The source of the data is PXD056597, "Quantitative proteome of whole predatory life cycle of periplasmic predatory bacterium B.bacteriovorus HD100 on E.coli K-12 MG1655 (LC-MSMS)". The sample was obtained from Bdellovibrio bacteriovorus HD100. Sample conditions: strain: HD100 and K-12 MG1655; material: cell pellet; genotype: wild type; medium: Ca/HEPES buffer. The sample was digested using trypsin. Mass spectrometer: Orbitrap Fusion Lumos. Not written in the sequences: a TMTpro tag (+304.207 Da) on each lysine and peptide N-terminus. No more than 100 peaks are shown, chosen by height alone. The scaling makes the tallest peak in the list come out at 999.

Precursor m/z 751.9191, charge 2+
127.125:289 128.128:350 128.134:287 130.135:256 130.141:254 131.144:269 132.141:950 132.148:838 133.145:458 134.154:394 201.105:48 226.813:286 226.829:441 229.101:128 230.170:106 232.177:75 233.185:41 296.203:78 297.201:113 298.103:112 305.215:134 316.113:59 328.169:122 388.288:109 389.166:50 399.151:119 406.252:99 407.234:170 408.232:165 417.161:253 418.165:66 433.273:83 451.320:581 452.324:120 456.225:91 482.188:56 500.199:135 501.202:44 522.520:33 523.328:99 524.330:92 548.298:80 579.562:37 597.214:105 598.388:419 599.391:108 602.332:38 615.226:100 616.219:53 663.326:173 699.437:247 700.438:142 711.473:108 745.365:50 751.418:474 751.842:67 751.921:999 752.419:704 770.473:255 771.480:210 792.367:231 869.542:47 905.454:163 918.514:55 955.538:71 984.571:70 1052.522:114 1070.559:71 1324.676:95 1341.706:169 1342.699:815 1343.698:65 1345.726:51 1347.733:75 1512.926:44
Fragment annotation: 451.32: y1+ +K, 598.39: y2+ +F, 711.47: y3+ +I, 955.54: y5+ +DE, 1070.56: y6+ +D, 433.27: b1+ +Q, 548.30: b2+ +D, 663.33: b3+ +D, 792.37: b4+ +E, 905.45: b5+ +I, 1052.52: b6+ +F, 751.92: precursor++, 305.22: whole tag, 127.13: reporter ion, 128.13: reporter ion, 128.13: reporter ion, 130.14: reporter ion, 130.14: reporter ion, 131.14: reporter ion, 132.14: reporter ion, 132.15: reporter ion, 133.15: reporter ion, 134.15: reporter ion, 452.32: y1+ isotope, 599.39: y2+ isotope, 752.42: precursor++ isotope
Candidate sequences:
- QDDEIFK (99%)
Modified residues: only the fixed ones
Chemical formula: C55[13C]14H109N11[15N]4O21
Calculated monoisotopic mass: 1501.8274 Da
Error: -2.5 ppm
Backbone bonds with an ion: 6 of 6
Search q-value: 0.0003
Protein's organism: Bdellovibrio bacteriovorus
Observed mass: 1501.824 Da
Order taken from the database: none